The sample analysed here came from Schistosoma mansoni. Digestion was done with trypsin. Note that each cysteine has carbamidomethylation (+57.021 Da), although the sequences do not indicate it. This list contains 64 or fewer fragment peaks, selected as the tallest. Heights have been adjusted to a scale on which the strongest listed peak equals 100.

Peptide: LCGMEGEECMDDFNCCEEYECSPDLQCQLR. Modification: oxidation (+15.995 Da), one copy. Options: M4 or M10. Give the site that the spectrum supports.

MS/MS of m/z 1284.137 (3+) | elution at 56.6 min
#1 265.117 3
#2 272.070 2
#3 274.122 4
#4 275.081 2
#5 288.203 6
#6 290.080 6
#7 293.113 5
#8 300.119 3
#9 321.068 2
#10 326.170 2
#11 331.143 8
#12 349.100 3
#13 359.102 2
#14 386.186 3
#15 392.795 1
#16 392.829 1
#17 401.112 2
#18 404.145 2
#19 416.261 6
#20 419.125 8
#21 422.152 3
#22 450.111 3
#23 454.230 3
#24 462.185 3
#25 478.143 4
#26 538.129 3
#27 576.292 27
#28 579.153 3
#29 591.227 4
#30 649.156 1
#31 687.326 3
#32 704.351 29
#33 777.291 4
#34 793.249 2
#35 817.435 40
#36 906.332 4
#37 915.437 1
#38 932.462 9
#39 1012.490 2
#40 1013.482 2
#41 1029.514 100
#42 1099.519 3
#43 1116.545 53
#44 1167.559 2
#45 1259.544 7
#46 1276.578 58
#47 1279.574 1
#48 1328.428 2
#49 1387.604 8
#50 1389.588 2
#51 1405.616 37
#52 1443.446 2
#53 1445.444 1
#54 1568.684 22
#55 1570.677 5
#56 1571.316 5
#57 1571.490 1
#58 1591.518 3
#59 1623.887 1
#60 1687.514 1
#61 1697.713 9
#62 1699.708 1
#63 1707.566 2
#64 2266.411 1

Supporting ion data: b5 at 591.227, b7 at 777.291 and b8 at 906.332. Fit: M10, not M4. The modified site is M10, giving LCGMEGEECM[Oxidation]DDFNCCEEYECSPDLQCQLR.

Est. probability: 0.99
Identified fragments: y2 288.203 | y3 416.261 | y4 576.292 | y5 704.351 | y6 817.435 | y7 932.462 | y8 1029.514 | y9 1116.545 | y10 1276.578 | y11 1405.616 | y12 1568.684 | y13 1697.713 | b2 274.122 | b3 331.143 | b4 462.185 | b5 591.227 | b7 777.291 | b8 906.332 | b11 1328.428 | b12 1443.446 | y5-NH3 687.326 | y7-NH3 915.437 | y8-NH3 1012.490 | y9-NH3 1099.519 | y10-NH3 1259.544 | y11-H2O 1387.604 | int EY-CO 265.117 | int EC-H2O 272.070 | int NC 275.081 | int EC 290.080 | int EY 293.113 | int SPD 300.119 | int CC 321.068 | int PDL 326.170 | int CGM 349.100 | int EEC-H2O 401.112 | int EEC 419.125 | int FNC 422.152 | int CCE 450.111 | int PDLQ 454.230 | int CGME 478.143 | int CM[Oxidation]DD 538.129 | int CCEE 579.153